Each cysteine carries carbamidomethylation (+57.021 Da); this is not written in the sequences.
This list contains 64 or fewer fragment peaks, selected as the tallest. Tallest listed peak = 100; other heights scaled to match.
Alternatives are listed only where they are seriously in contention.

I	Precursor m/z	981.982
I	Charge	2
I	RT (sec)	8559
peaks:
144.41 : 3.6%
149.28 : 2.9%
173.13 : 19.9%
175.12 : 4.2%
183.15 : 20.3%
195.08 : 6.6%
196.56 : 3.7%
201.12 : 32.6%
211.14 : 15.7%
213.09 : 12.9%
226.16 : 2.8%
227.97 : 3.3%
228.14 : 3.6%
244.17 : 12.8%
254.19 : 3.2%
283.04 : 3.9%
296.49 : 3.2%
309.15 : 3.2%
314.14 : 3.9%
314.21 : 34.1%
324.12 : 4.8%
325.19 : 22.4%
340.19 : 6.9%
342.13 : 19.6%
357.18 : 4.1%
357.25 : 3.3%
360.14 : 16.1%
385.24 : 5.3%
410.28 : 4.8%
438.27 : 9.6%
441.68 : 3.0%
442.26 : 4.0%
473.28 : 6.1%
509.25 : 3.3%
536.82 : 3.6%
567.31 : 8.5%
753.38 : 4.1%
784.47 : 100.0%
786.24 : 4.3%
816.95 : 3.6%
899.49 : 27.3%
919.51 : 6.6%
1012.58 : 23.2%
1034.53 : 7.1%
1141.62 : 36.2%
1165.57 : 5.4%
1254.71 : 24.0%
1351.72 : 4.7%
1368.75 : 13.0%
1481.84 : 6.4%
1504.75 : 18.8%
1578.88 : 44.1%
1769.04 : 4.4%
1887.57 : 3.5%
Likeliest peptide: ETEVPLEMDFQGVLMPK
How sure: good, 90%
PTMs: none | Molecular formula: C87H139N19O28S2 | Calculated mass: 1961.9478 Da | Matched intensity: 16% | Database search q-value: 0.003 | Protein match: Cytochrome P450 3A (LOC115579252, A0A671TWR0) | Protein positions: 479-495 | Observed mass: 1961.949 Da | Order taken from the database: E1-E3, P5-E7, F10-M15, P16-K17
Fragment annotation: 342.13: b3-H2O; 1504.75: y13; 360.14: b3; 213.09: b2-H2O; 244.17: y2; 1034.53: y9; 919.51: y8; 1165.57: y10; 226.16: y2-H2O
Probably mixed in: SLLAPLNLEIDPTIQAVR/2 at m/z 982.06, with 175.12: y1; 201.12: b2; 314.21: b3; 385.24: b4; 473.28: y4; 784.47: y7; 899.49: y8; 1012.58: y9; 1141.62: y10; 1254.71: y11; 1368.75: y12; 1481.84: y13; 1578.88: y14

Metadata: The sample analysed here came from Sparus aurata. Recorded for this sample: material: liver; trial: net handling; time: 45 days. The digesting enzyme was trypsin. Spectra were acquired on Q Exactive.